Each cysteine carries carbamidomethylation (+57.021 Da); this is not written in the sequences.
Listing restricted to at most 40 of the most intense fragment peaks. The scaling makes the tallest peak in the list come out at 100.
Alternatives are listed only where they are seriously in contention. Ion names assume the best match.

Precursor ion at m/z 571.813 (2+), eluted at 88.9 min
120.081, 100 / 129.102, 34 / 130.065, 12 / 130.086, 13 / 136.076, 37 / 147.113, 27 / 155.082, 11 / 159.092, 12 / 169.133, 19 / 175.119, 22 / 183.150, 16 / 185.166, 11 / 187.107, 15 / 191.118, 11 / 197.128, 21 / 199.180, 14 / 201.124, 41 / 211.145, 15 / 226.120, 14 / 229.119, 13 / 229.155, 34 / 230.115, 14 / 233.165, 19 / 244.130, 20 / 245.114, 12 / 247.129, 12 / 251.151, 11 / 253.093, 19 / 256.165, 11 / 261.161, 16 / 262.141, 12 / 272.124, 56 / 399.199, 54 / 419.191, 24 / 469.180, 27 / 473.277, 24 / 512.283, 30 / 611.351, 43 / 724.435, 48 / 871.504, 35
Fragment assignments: y1 +K (147.113), y2 +D (262.141), y3 +H (399.199), y4 +I (512.283), y5 +V (611.351), y6 +L (724.435), y7 +F (871.504), b2 +[Carbamyl]-DL (272.124), b3 +F (419.191), y1-H2O (129.102), y1-NH3 (130.086), y2-NH3 (245.114), a2 (244.130), int LF-CO (233.165), int IH (251.151), int HD (253.093), int LF (261.161), imm(F) (120.081)
Candidate: [Carbamyl]-DLFLVIHDK [0.80]

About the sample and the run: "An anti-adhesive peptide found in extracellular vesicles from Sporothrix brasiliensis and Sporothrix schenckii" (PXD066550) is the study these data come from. The material is from Sporothrix sp. Digested with trypsin. MS2 spectra: HCD, acquired on Orbitrap Exploris 480.